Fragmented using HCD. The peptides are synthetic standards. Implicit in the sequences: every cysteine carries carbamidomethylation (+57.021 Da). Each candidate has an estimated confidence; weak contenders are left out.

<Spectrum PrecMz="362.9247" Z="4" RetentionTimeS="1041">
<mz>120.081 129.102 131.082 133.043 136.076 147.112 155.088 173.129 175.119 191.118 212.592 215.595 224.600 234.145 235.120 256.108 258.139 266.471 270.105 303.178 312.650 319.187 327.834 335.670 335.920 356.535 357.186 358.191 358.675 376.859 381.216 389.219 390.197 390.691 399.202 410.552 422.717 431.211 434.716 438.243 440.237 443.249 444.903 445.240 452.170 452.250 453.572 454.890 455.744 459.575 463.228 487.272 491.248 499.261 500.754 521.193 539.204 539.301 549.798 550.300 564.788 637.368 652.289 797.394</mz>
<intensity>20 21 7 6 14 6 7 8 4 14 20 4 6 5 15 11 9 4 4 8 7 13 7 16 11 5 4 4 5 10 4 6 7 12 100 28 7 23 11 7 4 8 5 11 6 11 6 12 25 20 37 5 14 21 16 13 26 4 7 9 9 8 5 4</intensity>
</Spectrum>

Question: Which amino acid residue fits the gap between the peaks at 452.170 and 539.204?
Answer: The two peaks differ by 87.034; this matches serine (S), residue mass 87.032.

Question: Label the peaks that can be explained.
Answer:
147.11 y1+ +K
234.15 y2+ +S
381.22 y3+ +F
452.25 y4+ +A
637.37 y6+ +GK
319.19 y6++
797.39 y7+ +C
399.20 y7++
266.47 y7+++
455.74 y8++ +L
499.26 y9++ +S
235.12 b2+ +PH
452.17 b4+ +GC
539.20 b5+ +S
270.11 b5++
652.29 b6+ +L
129.10 y1-H2O+
390.20 y7-H2O++
390.69 y7-NH3++
521.19 b5-H2O+
120.08 immonium F
133.04 immonium C(cam)

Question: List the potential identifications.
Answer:
#1 PHGCSLCGKAFSK - 0.99

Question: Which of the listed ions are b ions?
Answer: b2, b4, b5 and b6.

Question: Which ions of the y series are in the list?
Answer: y1, y2, y3, y4, y6, y7, y8 and y9.